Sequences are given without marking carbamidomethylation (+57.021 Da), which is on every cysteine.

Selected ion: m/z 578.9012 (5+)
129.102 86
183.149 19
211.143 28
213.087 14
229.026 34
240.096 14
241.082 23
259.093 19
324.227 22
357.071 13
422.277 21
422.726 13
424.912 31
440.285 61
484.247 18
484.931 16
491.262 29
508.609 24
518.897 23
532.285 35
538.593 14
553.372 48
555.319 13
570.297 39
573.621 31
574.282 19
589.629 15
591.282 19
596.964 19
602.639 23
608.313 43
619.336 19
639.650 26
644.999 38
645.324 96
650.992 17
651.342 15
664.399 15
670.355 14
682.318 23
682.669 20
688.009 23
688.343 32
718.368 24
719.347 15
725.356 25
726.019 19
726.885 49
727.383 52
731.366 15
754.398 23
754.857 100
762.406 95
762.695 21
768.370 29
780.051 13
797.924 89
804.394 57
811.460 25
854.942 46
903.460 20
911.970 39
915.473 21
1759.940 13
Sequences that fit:
1) KTPIIEEEQNNAANTQKHPSRRSEL 0.99
Mods: none | Chemical formula: C120H200N40O43 | Theoretical neutral mass: 2889.4693 Da | Intensity explained: 50% | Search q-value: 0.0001 | Protein: Oxidation resistance protein 1 (OXR1, Q8N573) | Order not fixed by the main ion series: K1-I4, N14-T15, H18-L25
What each peak is: 491.26 -> y(8)^2; 555.32 -> y(9)^2; 619.34 -> y(10)^2; 726.89 -> y(12)^2; 484.93 -> y(12)^3; 762.41 -> y(13)^2; 508.61 -> y(13)^3; 797.92 -> y(14)^2; 532.29 -> y(14)^3; 854.94 -> y(15)^2; 570.30 -> y(15)^3; 911.97 -> y(16)^2; 608.31 -> y(16)^3; 650.99 -> y(17)^3; 780.05 -> y(20)^3; 440.29 -> b(4); 553.37 -> b(5); 811.46 -> b(7); 718.37 -> y(12)-NH3^2; 903.46 -> y(16)-NH3^2; 422.28 -> b(4)-H2O; 664.40 -> b(6)-H2O; 768.37 -> b(14)-NH3^2; 183.15 -> internal-PI-CO; 211.14 -> internal-PI; 241.08 -> internal-EE-H2O; 259.09 -> internal-EE; 324.23 -> internal-PII; 727.38 -> y(12)^2 13C

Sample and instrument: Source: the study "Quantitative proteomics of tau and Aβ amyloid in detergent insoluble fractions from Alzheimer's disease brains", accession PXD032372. The material is from Homo sapiens. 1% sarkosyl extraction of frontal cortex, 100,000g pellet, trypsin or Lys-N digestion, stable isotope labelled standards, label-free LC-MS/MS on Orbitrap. Experimental condition: material: frontal cortex; clinical group: Alzheimer's disease. The protease used was Lys-N. MS/MS on Orbitrap Eclipse, fragmentation by HCD.